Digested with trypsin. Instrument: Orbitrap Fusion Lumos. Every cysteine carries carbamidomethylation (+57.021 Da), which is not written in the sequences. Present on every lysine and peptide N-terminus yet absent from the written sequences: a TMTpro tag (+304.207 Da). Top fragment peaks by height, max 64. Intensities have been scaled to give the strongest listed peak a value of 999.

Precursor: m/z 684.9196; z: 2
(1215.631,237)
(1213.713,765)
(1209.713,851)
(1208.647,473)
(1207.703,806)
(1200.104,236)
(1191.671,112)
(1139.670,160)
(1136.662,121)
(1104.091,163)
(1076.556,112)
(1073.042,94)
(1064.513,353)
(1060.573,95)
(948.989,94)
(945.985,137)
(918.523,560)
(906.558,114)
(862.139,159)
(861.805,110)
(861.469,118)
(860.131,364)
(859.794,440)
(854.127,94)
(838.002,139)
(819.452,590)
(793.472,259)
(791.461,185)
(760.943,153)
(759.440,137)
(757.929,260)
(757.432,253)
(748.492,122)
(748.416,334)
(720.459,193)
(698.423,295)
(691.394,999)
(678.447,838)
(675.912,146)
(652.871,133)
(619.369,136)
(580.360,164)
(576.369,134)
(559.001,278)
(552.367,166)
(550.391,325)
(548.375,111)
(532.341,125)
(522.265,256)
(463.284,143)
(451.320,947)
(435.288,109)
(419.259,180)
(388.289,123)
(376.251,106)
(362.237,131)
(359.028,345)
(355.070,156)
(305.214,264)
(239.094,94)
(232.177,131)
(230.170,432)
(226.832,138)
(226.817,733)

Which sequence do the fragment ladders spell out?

The precursor is at m/z 684.9196, its charge is 2+, and its neutral mass is 1367.825 Da.

Stepping through the y ions from the C-terminus, beginning from water plus a proton (19.018):
y1 451.320: +432.302 = K(+304.21)
y2 550.391: +99.071 = V
y? 678.447: +128.056 = a gap that may be Q, or A + G (this step gives no order)
y? 793.472: +115.025 = D
y? 906.558: +113.086 = L/I
Last y ion to whole peptide (MH+): 462.27 = a gap that may be A + S, or G + T, after taking off the terminal +304.21 (this step gives no order)

b-ion ladder, read starting at the N-terminus, from a single proton (1.007):
b1 362.237: +361.230 = G with the terminal +304.21
b2 463.284: +101.047 = T
b3 576.369: +113.085 = L/I
b4 691.394: +115.025 = D
b5 748.416: +57.022 = G
b6 819.452: +71.036 = A
b7 918.523: +99.071 = V
From the final b ion to the full peptide (MH+, water subtracted): 432.30 = K(+304.21)

The peptide matched here is GTLDGAVK; its mass is calculated as 1367.827 Da. Caveat: nothing in these steps tells L from I.

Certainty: near certain, 99%
Ion assignments: cleaved tag 305.214, b1 362.237, a2 435.288, y1 451.320, b2 463.284, a3 548.375, y2 550.391, b3 576.369, precursor-H2O²⁺ 675.912, y4 678.447, b4 691.394, b5 748.416, a6 791.461, y5 793.472, b6 819.452, y6 906.558, b7 918.523